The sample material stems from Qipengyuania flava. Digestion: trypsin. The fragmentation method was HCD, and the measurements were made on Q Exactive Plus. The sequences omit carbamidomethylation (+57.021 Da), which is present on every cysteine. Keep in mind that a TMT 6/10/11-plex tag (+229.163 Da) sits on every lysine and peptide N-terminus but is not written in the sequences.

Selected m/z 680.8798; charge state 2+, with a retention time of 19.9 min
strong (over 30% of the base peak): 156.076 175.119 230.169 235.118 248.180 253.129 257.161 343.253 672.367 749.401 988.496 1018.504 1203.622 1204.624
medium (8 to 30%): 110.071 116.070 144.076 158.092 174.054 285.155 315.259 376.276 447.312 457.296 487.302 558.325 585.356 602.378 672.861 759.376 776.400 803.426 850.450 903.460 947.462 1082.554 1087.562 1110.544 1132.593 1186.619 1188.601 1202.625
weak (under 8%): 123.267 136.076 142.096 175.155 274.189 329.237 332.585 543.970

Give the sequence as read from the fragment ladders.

Precursor m/z 680.8798 at 2+ works out to 1359.745 Da neutral mass.

From a start of water plus a proton (19.018), the y ions read from the C-terminal end:
y1 175.119: +156.101 = R
y2 274.189: +99.070 = V
y4 487.302: +213.113 = maybe G + R, or N + V; order not shown
y5 558.325: +71.023 = A
y? 776.400: +218.075 = maybe A + M(+15.99), or M + S; order not shown
y? 1018.504: +242.104 = maybe N + Q; order not shown
Difference between MH+ and the last y ion: 342.25 = L/I with the terminal +229.16

With a proton (1.007) as the starting point, the b ladder from the N-terminus reads:
b1 343.253: +342.246 = L/I with the terminal +229.16
b2 457.296: +114.043 = N
b3 585.356: +128.060 = Q
b? 803.426: +218.070 = maybe A + M(+15.99), or M + S; order not shown
b? 988.496: +185.070 = maybe A + N, or G + Q; order not shown
b? 1087.562: +99.066 = V
b? 1186.619: +99.057 = V
Difference between MH+ less water and the last b ion: 156.12 = R

Between the cleavages of b 988.496 and y 487.302, by the precursor mass: 114.04 = N

Putting the steps together: LNQ(218.070 Da)ANVVR. This is not a full sequence. Read L as L or I.

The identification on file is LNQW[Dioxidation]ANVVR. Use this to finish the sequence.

218.070 = W[Dioxidation] (calculated 218.069)
Whole peptide: calculated 1359.746 Da, measured 1359.745.

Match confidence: very likely, 90%
Identified fragments: 175.119 y1, 274.189 y2, 487.302 y4, 558.325 y5, 776.400 y6, 1018.504 y8, 343.253 b1, 457.296 b2, 585.356 b3, 803.426 b4, 988.496 b6, 1087.562 b7, 1186.619 b8, 158.092 y1-17, 257.161 y2-17, 759.376 y6-17, 315.259 a1, 672.367 precursor-17^2+, 285.155 ANV internal, 230.169 intact tag